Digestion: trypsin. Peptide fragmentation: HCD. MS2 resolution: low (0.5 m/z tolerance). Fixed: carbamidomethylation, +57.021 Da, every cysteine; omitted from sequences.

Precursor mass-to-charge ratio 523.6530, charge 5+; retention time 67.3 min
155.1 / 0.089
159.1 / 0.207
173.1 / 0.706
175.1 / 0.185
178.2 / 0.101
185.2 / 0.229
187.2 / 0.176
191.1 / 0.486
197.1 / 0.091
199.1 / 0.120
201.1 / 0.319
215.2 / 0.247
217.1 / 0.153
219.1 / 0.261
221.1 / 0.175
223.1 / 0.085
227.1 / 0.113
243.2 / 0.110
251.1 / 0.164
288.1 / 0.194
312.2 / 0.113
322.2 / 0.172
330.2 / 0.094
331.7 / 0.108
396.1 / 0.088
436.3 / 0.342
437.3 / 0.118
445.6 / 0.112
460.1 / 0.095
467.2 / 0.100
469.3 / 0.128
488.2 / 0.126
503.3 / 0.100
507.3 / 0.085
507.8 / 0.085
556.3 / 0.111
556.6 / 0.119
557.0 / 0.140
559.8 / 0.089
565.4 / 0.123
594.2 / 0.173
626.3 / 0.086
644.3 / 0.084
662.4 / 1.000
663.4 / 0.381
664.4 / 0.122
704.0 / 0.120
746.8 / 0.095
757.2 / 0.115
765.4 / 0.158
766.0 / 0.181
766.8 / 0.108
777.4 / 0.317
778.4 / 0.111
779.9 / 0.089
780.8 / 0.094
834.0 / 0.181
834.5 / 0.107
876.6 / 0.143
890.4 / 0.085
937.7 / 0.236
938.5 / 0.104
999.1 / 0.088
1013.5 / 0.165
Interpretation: GTFAELSELHCDKLHVDPENFR
P(correct): 0.99
Formula: C114H172N32O37S | Calculated mass: 2613.2282 Da | Intensity explained: 37% | Bond coverage: 12 of 21 | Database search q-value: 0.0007 | Measured neutral mass: 2613.229 Da | Stretches of unproven order: G1-T2, F3-E8, C11-L14
Marked peaks: {"b2": 159.1, "y1": 175.1, "y2": 322.2, "y5^2": 331.7, "y3": 436.3, "y3 isotope": 437.3, "b5-H2O": 488.2, "y8^2": 507.3, "y4": 565.4, "y5-H2O": 644.3, "y5": 662.4, "y5 isotope": 663.4, "y12^2": 765.4, "y6": 777.4, "y6 isotope": 778.4, "y13^2": 834.0, "y7": 876.6, "y14^2": 890.4, "y8": 1013.5}